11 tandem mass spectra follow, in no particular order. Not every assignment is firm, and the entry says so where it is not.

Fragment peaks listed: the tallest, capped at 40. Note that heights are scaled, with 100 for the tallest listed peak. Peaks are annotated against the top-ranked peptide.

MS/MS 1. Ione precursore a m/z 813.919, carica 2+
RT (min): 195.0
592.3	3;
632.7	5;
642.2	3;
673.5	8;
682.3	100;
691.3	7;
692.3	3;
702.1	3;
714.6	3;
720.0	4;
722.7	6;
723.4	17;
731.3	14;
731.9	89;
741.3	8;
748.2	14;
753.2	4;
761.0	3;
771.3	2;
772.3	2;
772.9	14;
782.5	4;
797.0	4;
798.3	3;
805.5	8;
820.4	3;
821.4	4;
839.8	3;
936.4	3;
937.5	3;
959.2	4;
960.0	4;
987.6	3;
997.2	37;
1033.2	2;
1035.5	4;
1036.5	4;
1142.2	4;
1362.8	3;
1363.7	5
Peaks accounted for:
m/z 673.5: b4-H2O
m/z 691.3: b4
m/z 692.3: b4 isotope
m/z 820.4: b5
m/z 1362.8: b11
Likeliest peptide: [TMT6plex]-FQSVESGANNVVF (80%)

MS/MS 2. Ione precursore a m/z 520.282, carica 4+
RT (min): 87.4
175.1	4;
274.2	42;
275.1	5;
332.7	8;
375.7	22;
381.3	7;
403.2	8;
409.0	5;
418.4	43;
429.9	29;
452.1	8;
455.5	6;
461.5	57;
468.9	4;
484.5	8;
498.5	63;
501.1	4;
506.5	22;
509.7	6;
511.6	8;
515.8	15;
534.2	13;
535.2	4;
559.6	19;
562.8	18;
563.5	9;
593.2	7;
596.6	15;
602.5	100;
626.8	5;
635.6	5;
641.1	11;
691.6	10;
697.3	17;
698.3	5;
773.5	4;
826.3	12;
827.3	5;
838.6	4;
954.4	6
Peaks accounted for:
m/z 175.1: y1
m/z 274.2: y2
m/z 375.7: b6^3+
m/z 403.2: y3
m/z 418.4: b7^3+
m/z 429.9: b4^2+
m/z 461.5: b8^3+
m/z 468.9: y7-H2O^2+
m/z 498.5: b5^2+
m/z 534.2: y4
m/z 535.2: y4 isotope
m/z 559.6: b10^3+ or y11^3+
m/z 562.8: b6^2+
m/z 602.5: b11^3+
m/z 626.8: b7^2+
m/z 691.6: b8^2+
m/z 697.3: y5
m/z 698.3: y5 isotope
m/z 826.3: y6
m/z 827.3: y6 isotope
m/z 838.6: b10^2+
m/z 954.4: y7
Likeliest peptide: [TMT6plex]-TAVK[TMT6plex]HEQEYMEVR (99%)
Explained intensity: 76%; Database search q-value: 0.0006

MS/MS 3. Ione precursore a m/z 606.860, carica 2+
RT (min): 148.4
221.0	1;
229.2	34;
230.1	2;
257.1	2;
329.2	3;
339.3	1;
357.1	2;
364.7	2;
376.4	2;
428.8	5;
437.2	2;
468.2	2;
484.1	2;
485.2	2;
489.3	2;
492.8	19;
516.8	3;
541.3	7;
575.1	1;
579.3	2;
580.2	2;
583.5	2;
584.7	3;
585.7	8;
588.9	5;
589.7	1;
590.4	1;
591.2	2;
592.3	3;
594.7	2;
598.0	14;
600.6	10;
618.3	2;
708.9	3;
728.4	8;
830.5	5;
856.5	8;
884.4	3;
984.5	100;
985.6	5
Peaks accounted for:
m/z 229.2: y2
m/z 329.2: b1
m/z 357.1: y3
m/z 598.0: prec-H2O^2+
m/z 728.4: b5
m/z 856.5: b6
m/z 884.4: y8
m/z 984.5: b7
m/z 985.6: b7 isotope
Likeliest peptide: [TMT6plex]-VTGLQQQPL (99%)
Explained intensity: 62%; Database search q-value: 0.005; From protein: Leucine-rich repeat-containing protein 59 (Lrrc59, Q5RJR8); Protein positions: 268-276

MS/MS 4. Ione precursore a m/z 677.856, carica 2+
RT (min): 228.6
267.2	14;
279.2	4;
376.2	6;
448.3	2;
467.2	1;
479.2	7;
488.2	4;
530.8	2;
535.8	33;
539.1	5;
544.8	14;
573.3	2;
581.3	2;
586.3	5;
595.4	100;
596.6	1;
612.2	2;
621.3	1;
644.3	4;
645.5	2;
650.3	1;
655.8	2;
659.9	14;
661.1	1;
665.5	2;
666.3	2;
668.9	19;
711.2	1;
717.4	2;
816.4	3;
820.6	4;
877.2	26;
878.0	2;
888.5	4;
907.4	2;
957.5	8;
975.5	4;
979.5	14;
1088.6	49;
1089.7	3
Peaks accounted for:
m/z 267.2: y2
m/z 448.3: b2
m/z 467.2: y4
m/z 644.3: b4
m/z 645.5: b4 isotope
m/z 668.9: prec-H2O^2+
m/z 888.5: b6
m/z 907.4: y8
m/z 957.5: b7-H2O
m/z 975.5: b7
m/z 1088.6: b8
m/z 1089.7: b8 isotope
Likeliest peptide: [TMT6plex]-FAPVDESITF (99%)
Explained intensity: 30%; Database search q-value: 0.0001

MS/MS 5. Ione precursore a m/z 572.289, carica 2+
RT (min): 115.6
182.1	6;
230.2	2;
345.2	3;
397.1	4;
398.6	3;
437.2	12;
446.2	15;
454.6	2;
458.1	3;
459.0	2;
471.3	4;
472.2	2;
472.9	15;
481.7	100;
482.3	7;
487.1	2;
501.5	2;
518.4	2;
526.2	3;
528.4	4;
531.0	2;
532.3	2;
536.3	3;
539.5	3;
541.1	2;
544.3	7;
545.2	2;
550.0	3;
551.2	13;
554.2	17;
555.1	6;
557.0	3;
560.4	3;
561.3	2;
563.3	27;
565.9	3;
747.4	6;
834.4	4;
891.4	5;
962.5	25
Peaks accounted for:
m/z 182.1: y1
m/z 397.1: y4
m/z 526.2: y5
m/z 563.3: prec-H2O^2+
m/z 747.4: b5
m/z 834.4: b6
m/z 891.4: b7
m/z 962.5: b8
Likeliest peptide: [TMT6plex]-LSSTESGAY (99%)
Explained intensity: 24%; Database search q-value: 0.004

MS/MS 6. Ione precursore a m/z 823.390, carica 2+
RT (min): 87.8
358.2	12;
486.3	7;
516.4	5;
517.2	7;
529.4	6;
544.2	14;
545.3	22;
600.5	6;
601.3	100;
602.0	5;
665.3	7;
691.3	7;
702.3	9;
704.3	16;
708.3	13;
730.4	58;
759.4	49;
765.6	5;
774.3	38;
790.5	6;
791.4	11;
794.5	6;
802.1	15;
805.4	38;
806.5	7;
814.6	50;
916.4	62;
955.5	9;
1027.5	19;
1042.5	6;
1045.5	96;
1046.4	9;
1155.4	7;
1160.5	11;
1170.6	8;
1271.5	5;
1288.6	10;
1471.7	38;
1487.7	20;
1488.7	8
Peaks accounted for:
m/z 358.2: b1
m/z 486.3: b2
m/z 601.3: b3
m/z 691.3: y5
m/z 702.3: a4
m/z 730.4: b4
m/z 814.6: prec-H2O^2+
m/z 916.4: y7
m/z 955.5: b6
m/z 1027.5: y8-H2O
m/z 1042.5: b7
m/z 1045.5: y8
m/z 1046.4: y8 isotope
m/z 1160.5: y9
m/z 1170.6: b8
m/z 1271.5: y10-NH3
m/z 1288.6: y10
m/z 1471.7: b10
Likeliest peptide: [TMT6plex]-QQDEPQSQWDR (99%)
Explained intensity: 62%; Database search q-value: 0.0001; From protein: Apolipoprotein A-I (Apoa1, P04639); Protein positions: 23-33

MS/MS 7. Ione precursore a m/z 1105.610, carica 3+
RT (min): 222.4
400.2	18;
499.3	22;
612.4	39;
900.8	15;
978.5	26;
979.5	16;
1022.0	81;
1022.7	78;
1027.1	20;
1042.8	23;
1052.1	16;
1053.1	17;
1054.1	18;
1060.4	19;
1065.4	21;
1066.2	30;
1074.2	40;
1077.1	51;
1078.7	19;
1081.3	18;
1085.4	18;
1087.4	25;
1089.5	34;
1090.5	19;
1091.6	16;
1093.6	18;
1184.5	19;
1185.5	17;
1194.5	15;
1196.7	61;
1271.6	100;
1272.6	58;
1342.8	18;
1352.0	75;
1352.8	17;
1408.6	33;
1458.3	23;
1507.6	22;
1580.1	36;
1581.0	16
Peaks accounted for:
m/z 400.2: b2
m/z 499.3: b3
m/z 612.4: b4
m/z 900.8: b13^2+
m/z 1022.0: b15^2+
m/z 1060.4: y17^2+
m/z 1065.4: b16^2+
m/z 1087.4: y10
m/z 1093.6: b9
m/z 1184.5: y11
m/z 1185.5: y11 isotope
m/z 1271.6: y12
m/z 1272.6: y12 isotope
m/z 1342.8: y23-H2O^2+
m/z 1352.0: y23^2+
m/z 1408.6: y24^2+
m/z 1507.6: y26^2+
Likeliest peptide: [TMT6plex]-AVVLPISLATTFK[TMT6plex]QDSPGQSSGFVYSR selected as M+1 (90%)
Explained intensity: 49%; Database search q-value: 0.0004; From protein: Cystathionine gamma-lyase (Cth, P18757); Protein positions: 35-61

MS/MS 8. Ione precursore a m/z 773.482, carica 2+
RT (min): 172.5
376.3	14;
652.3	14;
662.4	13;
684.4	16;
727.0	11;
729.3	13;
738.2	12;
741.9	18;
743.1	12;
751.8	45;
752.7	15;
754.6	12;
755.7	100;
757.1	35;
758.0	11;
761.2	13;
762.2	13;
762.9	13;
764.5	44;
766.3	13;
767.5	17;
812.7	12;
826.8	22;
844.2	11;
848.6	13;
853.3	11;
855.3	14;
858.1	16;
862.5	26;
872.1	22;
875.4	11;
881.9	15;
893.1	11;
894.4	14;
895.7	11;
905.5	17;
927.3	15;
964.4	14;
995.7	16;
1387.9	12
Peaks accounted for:
m/z 376.3: y1
m/z 662.4: y4
m/z 684.4: b4
m/z 764.5: prec-H2O^2+
m/z 862.5: y6
Likeliest peptide: [TMT6plex]-LELVSITANK[TMT6plex] (35%)

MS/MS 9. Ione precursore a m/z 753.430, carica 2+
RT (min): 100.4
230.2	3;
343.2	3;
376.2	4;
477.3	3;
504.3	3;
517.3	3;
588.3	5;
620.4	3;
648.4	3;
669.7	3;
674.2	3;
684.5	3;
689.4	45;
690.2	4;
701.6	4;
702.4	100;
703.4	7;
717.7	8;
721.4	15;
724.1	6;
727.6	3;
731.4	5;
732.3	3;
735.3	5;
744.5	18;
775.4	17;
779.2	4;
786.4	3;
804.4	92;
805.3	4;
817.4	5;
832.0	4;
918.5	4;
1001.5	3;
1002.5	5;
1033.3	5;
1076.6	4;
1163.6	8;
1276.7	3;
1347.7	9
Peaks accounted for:
m/z 343.2: b1
m/z 376.2: y1
m/z 477.3: y2
m/z 517.3: b3
m/z 684.5: y4-H2O
m/z 689.4: b5
m/z 690.2: b5 isotope
m/z 702.4: y4
m/z 703.4: y4 isotope
m/z 744.5: prec-H2O^2+
m/z 786.4: b6-H2O
m/z 804.4: b6
m/z 805.3: b6 isotope
m/z 817.4: y5
m/z 918.5: y6
m/z 1001.5: a8
m/z 1076.6: y8
m/z 1163.6: y9
Likeliest peptide: [TMT6plex]-LSSATDPQTK[TMT6plex] (99%)
Explained intensity: 72%; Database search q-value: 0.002; From protein: Protein transport protein Sec31A (Sec31a, Q9Z2Q1); Protein positions: 1160-1169

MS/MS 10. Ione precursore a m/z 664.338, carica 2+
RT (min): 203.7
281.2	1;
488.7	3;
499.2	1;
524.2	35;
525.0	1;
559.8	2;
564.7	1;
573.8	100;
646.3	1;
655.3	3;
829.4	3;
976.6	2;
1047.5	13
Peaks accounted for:
m/z 281.2: y2
m/z 499.2: y4
m/z 655.3: prec-H2O^2+
m/z 829.4: b6
m/z 976.6: b7
m/z 1047.5: b8
Likeliest peptide: [TMT6plex]-VDGNDVFAVY (90%)
Explained intensity: 14%; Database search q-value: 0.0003; From protein: 2-oxoisovalerate dehydrogenase subunit alpha, mitochondrial (Bckdha, P11960); Protein positions: 294-303

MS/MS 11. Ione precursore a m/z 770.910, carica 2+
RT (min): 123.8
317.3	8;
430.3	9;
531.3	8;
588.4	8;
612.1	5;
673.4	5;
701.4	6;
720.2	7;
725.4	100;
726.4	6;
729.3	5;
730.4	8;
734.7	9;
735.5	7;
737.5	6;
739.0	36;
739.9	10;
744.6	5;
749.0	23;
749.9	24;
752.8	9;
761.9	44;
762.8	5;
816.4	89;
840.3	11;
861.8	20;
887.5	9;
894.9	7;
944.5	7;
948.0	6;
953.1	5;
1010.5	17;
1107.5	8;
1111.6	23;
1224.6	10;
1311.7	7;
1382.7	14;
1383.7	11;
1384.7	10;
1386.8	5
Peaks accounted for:
m/z 317.3: b1
m/z 430.3: b2
m/z 531.3: b3
m/z 588.4: b4
m/z 673.4: a5
m/z 701.4: b5
m/z 725.4: y7
m/z 726.4: y7 isotope
m/z 761.9: prec-H2O^2+
m/z 816.4: b6
m/z 840.3: y8
m/z 887.5: b7
m/z 944.5: b8
m/z 1010.5: y10
m/z 1107.5: b9
m/z 1111.6: y11
m/z 1224.6: y12
Likeliest peptide: [TMT6plex]-SLTGLDAGYSATR (99%)
Explained intensity: 60%; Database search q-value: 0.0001; From protein: Sulfate anion transporter 1 (Slc26a1, P45380); Protein positions: 564-576

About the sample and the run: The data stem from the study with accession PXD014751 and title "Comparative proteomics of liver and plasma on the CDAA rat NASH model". Sample: Rattus norvegicus. Experimental condition: strain: Han Wistar (RjHan:WI); time: 12 weeks on diet; diet: CDAA and CSAA animals mixed in one TMT plex. Proteins were cut into peptides with trypsin. Spectra were recorded on Orbitrap Fusion Lumos using CID fragmentation. Fragment tolerance: 0.5 m/z.